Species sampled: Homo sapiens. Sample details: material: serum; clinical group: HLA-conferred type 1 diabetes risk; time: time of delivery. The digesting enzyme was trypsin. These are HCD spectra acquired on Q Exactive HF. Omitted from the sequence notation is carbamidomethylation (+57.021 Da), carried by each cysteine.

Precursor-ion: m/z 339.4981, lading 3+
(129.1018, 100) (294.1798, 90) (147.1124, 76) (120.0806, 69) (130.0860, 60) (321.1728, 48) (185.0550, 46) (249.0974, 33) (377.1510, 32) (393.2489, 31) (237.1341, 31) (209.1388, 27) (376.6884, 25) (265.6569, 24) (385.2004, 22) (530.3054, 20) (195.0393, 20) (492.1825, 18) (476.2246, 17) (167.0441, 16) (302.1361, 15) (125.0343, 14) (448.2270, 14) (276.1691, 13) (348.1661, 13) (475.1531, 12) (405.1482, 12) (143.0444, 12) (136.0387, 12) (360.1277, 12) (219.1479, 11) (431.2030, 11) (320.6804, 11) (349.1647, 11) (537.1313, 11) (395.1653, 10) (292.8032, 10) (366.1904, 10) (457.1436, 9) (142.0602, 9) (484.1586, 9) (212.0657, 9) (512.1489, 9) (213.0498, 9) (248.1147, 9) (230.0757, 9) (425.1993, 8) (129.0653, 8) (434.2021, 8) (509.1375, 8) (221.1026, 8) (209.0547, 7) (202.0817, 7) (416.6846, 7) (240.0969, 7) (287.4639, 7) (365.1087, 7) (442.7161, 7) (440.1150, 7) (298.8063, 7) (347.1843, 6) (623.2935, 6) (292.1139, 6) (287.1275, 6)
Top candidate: DNEQHVFK 99%
Modifications: none
Elemental formula: C44H65N13O15
Mass error: +0.2 ppm
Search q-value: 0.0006
Neutral mass: 1015.472 Da
Order not fixed by the main ion series: D1-N2, E3-Q4
Labelled peaks:
(129.1018, 100) [y1-H2O+] (294.1798, 90) [y2+] (147.1124, 76) [y1+] (120.0806, 69) [immonium F] (130.0860, 60) [y1-NH3+] (321.1728, 48) [y5-NH3++] (185.0550, 46) [none] (249.0974, 33) [none] (377.1510, 32) [none] (393.2489, 31) [y3+] (237.1341, 31) [none] (209.1388, 27) [none] (376.6884, 25) [none] (265.6569, 24) [y4++] (385.2004, 22) [y6-H2O++] (530.3054, 20) [y4+] (195.0393, 20) [none] (492.1825, 18) [none] (476.2246, 17) [none] (167.0441, 16) [none] (302.1361, 15) [none] (125.0343, 14) [none] (448.2270, 14) [none] (276.1691, 13) [y2-H2O+] (348.1661, 13) [none] (475.1531, 12) [none] (405.1482, 12) [none] (143.0444, 12) [none] (136.0387, 12) [none] (360.1277, 12) [none] (219.1479, 11) [none] (431.2030, 11) [none] (320.6804, 11) [none] (349.1647, 11) [none] (537.1313, 11) [none] (395.1653, 10) [int. EQH] (292.8032, 10) [none] (366.1904, 10) [none] (457.1436, 9) [none] (142.0602, 9) [none] (484.1586, 9) [none] (212.0657, 9) [b2-H2O+] (512.1489, 9) [none] (213.0498, 9) [b2-NH3+] (248.1147, 9) [none] (230.0757, 9) [b2+] (425.1993, 8) [none] (129.0653, 8) [none] (434.2021, 8) [none] (509.1375, 8) [none] (221.1026, 8) [none] (209.0547, 7) [none] (202.0817, 7) [a2+] (416.6846, 7) [none] (240.0969, 7) [none] (287.4639, 7) [none] (365.1087, 7) [none] (442.7161, 7) [y7-NH3++] (440.1150, 7) [none] (298.8063, 7) [none] (347.1843, 6) [none] (623.2935, 6) [none] (292.1139, 6) [none] (287.1275, 6) [none]